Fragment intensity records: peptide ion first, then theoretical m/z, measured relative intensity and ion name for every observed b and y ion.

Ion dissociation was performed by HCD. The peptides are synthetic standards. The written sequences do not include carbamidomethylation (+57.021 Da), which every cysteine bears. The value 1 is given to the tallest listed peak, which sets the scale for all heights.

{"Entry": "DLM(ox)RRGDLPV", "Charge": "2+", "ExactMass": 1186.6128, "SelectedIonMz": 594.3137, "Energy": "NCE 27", "mz_array": [215.139, 229.118, 328.223, 344.682, 373.192, 406.741, 430.706, 480.258, 487.248, 535.774, 536.800, 860.404], "intensity_array": [0.351, 0.015, 0.099, 0.018, 0.043, 0.038, 1.000, 0.029, 0.224, 0.035, 0.679, 0.049], "label": ["y2", "b2", "y3", "b5^2+", "b6^2+", "y7^2+", "b7^2+", "y8^2+", "b8^2+", "b9^2+", "y9^2+", "b7"]}

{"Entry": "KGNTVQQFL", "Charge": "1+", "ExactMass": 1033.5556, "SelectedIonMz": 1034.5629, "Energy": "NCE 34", "mz_array": [132.102, 186.124, 279.170, 300.167, 401.214, 407.229, 500.283, 535.287, 628.341, 634.356, 756.400, 903.468, 906.468], "intensity_array": [0.067, 0.082, 0.247, 0.401, 0.327, 0.107, 1.000, 0.097, 0.754, 0.026, 0.670, 0.515, 0.019], "label": ["y1", "b2", "y2", "b3", "b4", "y3", "b5", "y4", "b6", "y5", "b7", "b8", "y8"]}

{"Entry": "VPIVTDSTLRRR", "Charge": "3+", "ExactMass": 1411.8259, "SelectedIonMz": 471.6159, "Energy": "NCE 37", "mz_array": [175.119, 197.128, 310.213, 394.746, 452.260, 502.783, 552.318, 608.860, 657.386], "intensity_array": [1.000, 0.155, 0.076, 0.342, 0.060, 0.238, 0.910, 0.562, 0.127], "label": ["y1", "b2", "b3", "y6^2+", "y7^2+", "y8^2+", "y9^2+", "y10^2+", "y11^2+"]}

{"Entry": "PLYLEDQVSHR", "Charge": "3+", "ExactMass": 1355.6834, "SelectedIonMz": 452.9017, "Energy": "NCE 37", "mz_array": [175.119, 211.144, 312.178, 374.207, 399.210, 487.292, 498.278, 741.364, 870.406], "intensity_array": [0.977, 0.738, 0.123, 0.397, 1.000, 0.238, 0.375, 0.299, 0.252], "label": ["y1", "b2", "y2", "b3", "y3", "b4", "y4", "y6", "y7"]}

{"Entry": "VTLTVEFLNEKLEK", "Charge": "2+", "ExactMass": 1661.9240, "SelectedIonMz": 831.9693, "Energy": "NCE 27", "mz_array": [147.113, 201.123, 276.155, 314.207, 389.239, 415.255, 514.324, 517.334, 575.311, 624.845, 643.366, 646.377, 675.369, 731.911, 760.420, 782.435, 790.435, 873.504, 903.519, 1020.572, 1146.604, 1149.615, 1248.683, 1274.699, 1349.731, 1516.826], "intensity_array": [0.180, 0.250, 0.142, 0.046, 0.131, 0.307, 0.102, 0.152, 0.050, 0.115, 0.092, 0.091, 0.424, 0.871, 0.365, 0.370, 0.044, 0.351, 0.023, 0.592, 0.023, 1.000, 0.465, 0.019, 0.381, 0.063], "label": ["y1", "b2", "y2", "b3", "y3", "b4", "b5", "y4", "y9^2+", "y10^2+", "b6", "y5", "y11^2+", "y12^2+", "y6", "y13^2+", "b7", "y7", "b8", "y8", "b10", "y9", "y10", "b11", "y11", "b13"]}

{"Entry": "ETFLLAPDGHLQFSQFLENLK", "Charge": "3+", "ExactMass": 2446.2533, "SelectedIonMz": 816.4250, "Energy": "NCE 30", "mz_array": [147.113, 231.098, 260.197, 374.240, 378.166, 446.250, 491.250, 503.282, 563.301, 604.334, 616.366, 675.371, 752.401, 763.435, 772.424, 780.912, 838.426, 886.952, 887.451, 891.493, 922.471, 978.525, 979.013, 1035.555, 1109.089, 1125.594, 1253.652, 1366.737, 1560.817], "intensity_array": [0.080, 0.123, 0.074, 0.197, 0.282, 0.034, 0.124, 0.114, 0.050, 0.029, 0.072, 0.011, 0.070, 0.082, 0.029, 0.150, 0.052, 1.000, 0.839, 0.042, 0.739, 0.139, 0.361, 0.112, 0.056, 0.152, 0.160, 0.129, 0.014], "label": ["y1", "b2", "y2", "y3", "b3", "y7^2+", "b4", "y4", "y9^2+", "b5", "y5", "b6", "y12^2+", "y6", "b7", "y13^2+", "y14^2+", "y15^2+", "b8", "y7", "y16^2+", "y8", "y17^2+", "y18^2+", "y19^2+", "y9", "y10", "y11", "y13"]}

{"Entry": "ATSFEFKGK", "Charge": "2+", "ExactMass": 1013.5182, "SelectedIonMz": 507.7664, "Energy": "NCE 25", "mz_array": [147.113, 173.092, 204.134, 260.124, 304.674, 332.229, 378.208, 407.193, 421.724, 472.248, 479.298, 536.235, 608.340, 683.304, 755.409, 811.398, 842.441, 868.420, 943.488], "intensity_array": [0.040, 0.629, 0.153, 0.036, 0.002, 0.070, 0.073, 0.023, 1.000, 0.665, 0.239, 0.041, 0.338, 0.020, 0.357, 0.013, 0.967, 0.024, 0.044], "label": ["y1", "b2", "y2", "b3", "y5^2+", "y3", "y6^2+", "b4", "y7^2+", "y8^2+", "y4", "b5", "y5", "b6", "y6", "b7", "y7", "b8", "y8"]}

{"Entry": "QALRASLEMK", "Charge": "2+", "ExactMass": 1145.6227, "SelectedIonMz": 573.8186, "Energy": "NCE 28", "mz_array": [147.113, 200.103, 278.153, 407.196, 435.246, 500.766, 509.789, 678.349, 740.441, 869.484, 947.534, 1000.524], "intensity_array": [0.419, 0.039, 0.817, 0.064, 0.100, 0.027, 0.054, 0.041, 0.113, 1.000, 0.035, 0.387], "label": ["y1", "b2", "y2", "y3", "b8^2+", "b9^2+", "y9^2+", "y6", "b7", "b8", "y8", "b9"]}

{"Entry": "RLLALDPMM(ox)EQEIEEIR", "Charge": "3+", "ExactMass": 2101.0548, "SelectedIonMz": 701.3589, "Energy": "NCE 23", "mz_array": [175.119, 288.203, 383.277, 390.242, 417.246, 454.314, 455.763, 458.740, 523.262, 529.280, 546.288, 567.398, 593.802, 596.779, 657.831, 659.372, 682.425, 710.826, 722.352, 768.339, 778.894, 788.415, 907.937, 910.518, 916.473, 964.479, 1045.516, 1057.553, 1186.596, 1192.551], "intensity_array": [0.349, 0.145, 0.034, 0.232, 0.170, 0.083, 0.046, 0.039, 0.111, 0.163, 0.405, 0.325, 0.212, 0.127, 0.098, 0.462, 1.000, 0.805, 0.487, 0.093, 0.066, 0.375, 0.085, 0.194, 0.401, 0.037, 0.248, 0.111, 0.096, 0.091], "label": ["y1", "y2", "b3", "b7^2+", "y3", "b4", "b8^2+", "y7^2+", "y8^2+", "b9^2+", "y4", "b5", "b10^2+", "y9^2+", "b11^2+", "y5", "b6", "y11^2+", "b12^2+", "y12^2+", "b13^2+", "y6", "b15^2+", "b8", "y7", "b16^2+", "y8", "b9", "b10", "y9"]}

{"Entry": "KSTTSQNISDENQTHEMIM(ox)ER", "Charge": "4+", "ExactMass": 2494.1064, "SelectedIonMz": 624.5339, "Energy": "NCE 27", "mz_array": [175.119, 216.134, 304.162, 317.164, 317.182, 374.185, 418.230, 430.727, 451.197, 474.243, 481.215, 505.262, 531.739, 545.896, 564.281, 583.591, 595.768, 596.278, 633.320, 652.790, 653.299, 695.321, 717.311, 747.363, 774.825, 818.341, 824.364, 860.447, 874.883, 931.904, 947.479, 961.423, 1062.471, 1191.549], "intensity_array": [0.015, 0.011, 0.004, 0.005, 0.007, 0.090, 0.021, 0.040, 0.021, 0.029, 0.011, 0.031, 0.013, 0.015, 0.017, 0.013, 0.018, 0.007, 0.102, 0.071, 0.054, 0.023, 0.117, 0.367, 0.268, 1.000, 0.028, 0.035, 0.069, 0.039, 0.005, 0.032, 0.022, 0.006], "label": ["y1", "b2", "y2", "b6^2+", "b3", "b7^2+", "b4", "b8^2+", "y3", "b9^2+", "y7^2+", "b5", "y8^2+", "y13^3+", "y4", "y14^3+", "y9^2+", "b11^2+", "b6", "y10^2+", "b12^2+", "y5", "y11^2+", "b7", "y12^2+", "y13^2+", "y6", "b8", "y14^2+", "y15^2+", "b9", "y7", "y8", "b11"]}

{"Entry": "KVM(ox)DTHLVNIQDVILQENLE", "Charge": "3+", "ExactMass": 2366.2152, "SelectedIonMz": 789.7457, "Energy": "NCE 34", "mz_array": [148.060, 261.145, 364.673, 421.215, 470.750, 490.233, 527.771, 584.313, 648.342, 705.856, 728.340, 745.373, 755.390, 811.932, 841.424, 868.474, 932.503, 940.492, 1054.535], "intensity_array": [0.363, 0.258, 0.110, 0.093, 0.073, 0.032, 0.296, 0.135, 0.143, 1.000, 0.092, 0.045, 0.607, 0.324, 0.083, 0.088, 0.038, 0.092, 0.080], "label": ["y1", "y2", "b6^2+", "b7^2+", "b8^2+", "b4", "b9^2+", "b10^2+", "b11^2+", "b12^2+", "b6", "y6", "b13^2+", "b14^2+", "b7", "b15^2+", "b16^2+", "b8", "b9"]}